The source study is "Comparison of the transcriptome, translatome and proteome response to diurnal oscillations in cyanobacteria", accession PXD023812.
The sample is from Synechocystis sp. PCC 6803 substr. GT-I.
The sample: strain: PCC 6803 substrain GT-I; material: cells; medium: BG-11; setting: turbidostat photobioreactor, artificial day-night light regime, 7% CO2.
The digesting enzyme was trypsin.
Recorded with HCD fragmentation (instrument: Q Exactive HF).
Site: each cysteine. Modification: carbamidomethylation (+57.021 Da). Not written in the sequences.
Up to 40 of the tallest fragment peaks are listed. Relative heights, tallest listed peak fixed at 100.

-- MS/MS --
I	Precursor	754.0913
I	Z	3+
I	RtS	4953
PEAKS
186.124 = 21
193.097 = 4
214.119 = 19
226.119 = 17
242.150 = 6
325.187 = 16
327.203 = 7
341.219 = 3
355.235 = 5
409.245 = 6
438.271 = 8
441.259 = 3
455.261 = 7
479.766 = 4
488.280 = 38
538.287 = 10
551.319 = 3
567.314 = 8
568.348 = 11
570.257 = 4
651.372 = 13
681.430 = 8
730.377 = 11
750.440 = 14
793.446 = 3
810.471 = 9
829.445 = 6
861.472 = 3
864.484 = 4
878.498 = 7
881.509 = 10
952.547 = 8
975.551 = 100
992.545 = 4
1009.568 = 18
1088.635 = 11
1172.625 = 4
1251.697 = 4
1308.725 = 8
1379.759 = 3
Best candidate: NVLQLIEAAGYLPQVIEYVK
Certainty: firm, 99%
Elemental formula: C106H170N24O30
Theoretical neutral mass: 2259.2515 Da
Mass error: +0.3 ppm
Share of listed intensity explained: 96%
Bonds covered: 16 of 19
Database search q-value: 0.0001
Neutral mass: 2259.252 Da
Matched peaks: y3 at 409.245, y4 at 538.287, y5 at 651.372, y6 at 750.440, y7 at 878.498, y8 at 975.551, y8²⁺ at 488.280, y9 at 1088.635, y10 at 1251.697, y11 at 1308.725, y12 at 1379.759, b2 at 214.119, b3 at 327.203, b4 at 455.261, b5 at 568.348, b6 at 681.430, b7 at 810.471, b8 at 881.509, b9 at 952.547, b10 at 1009.568, b11 at 1172.625, y7-NH3 at 861.472, y8-NH3²⁺ at 479.766, b5-NH3 at 551.319, b7-NH3 at 793.446, b8-NH3 at 864.484, b10-NH3 at 992.545, a2 at 186.124, internal PQ at 226.119, internal LQ at 242.150, internal PQV at 325.187, internal VLQ at 341.219, internal LQL at 355.235, internal LPQV at 438.271, internal PQVIE at 567.314, internal PQVIEY at 730.377